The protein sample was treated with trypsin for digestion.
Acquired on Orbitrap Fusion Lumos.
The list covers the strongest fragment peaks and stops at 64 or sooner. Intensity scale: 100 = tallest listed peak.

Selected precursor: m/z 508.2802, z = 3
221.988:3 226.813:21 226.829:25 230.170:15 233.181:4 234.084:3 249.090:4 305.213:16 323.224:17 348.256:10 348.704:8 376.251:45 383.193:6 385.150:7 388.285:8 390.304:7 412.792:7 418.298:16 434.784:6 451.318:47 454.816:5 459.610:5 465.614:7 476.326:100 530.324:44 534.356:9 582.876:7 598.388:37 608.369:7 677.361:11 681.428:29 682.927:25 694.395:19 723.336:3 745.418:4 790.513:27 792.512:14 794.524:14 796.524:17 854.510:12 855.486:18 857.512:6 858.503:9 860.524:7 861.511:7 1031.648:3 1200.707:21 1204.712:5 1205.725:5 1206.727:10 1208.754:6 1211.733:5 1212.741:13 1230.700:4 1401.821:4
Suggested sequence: (+304.21)-APGM(+15.99)TM(+15.99)FK(+304.21)
Posterior probability: 0.99
Elemental formula: C55[13C]14H113N11[15N]4O18S2 | Bonds covered: 6 of 7 | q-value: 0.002
Identified fragments:
221.988 3 ?
226.813 21 ?
226.829 25 ?
230.170 15 ?
233.181 4 ?
234.084 3 ?
249.090 4 ?
305.213 16 intact tag
323.224 17 ?
348.256 10 a1
348.704 8 ?
376.251 45 b1
383.193 6 ?
385.150 7 ?
388.285 8 ?
390.304 7 ?
412.792 7 ?
418.298 16 ?
434.784 6 ?
451.318 47 y1
454.816 5 ?
459.610 5 ?
465.614 7 ?
476.326 100 ?
530.324 44 b3
534.356 9 ?
582.876 7 ?
598.388 37 y2
608.369 7 ?
677.361 11 b4
681.428 29 y3-CH4SO
682.927 25 ?
694.395 19 ?
723.336 3 ?
745.418 4 y3
790.513 27 ?
792.512 14 ?
794.524 14 ?
796.524 17 ?
854.510 12 ?
855.486 18 ?
857.512 6 ?
858.503 9 ?
860.524 7 ?
861.511 7 ?
1031.648 3 ?
1200.707 21 ?
1204.712 5 ?
1205.725 5 ?
1206.727 10 ?
1208.754 6 ?
1211.733 5 ?
1212.741 13 ?
1230.700 4 ?
1401.821 4 ?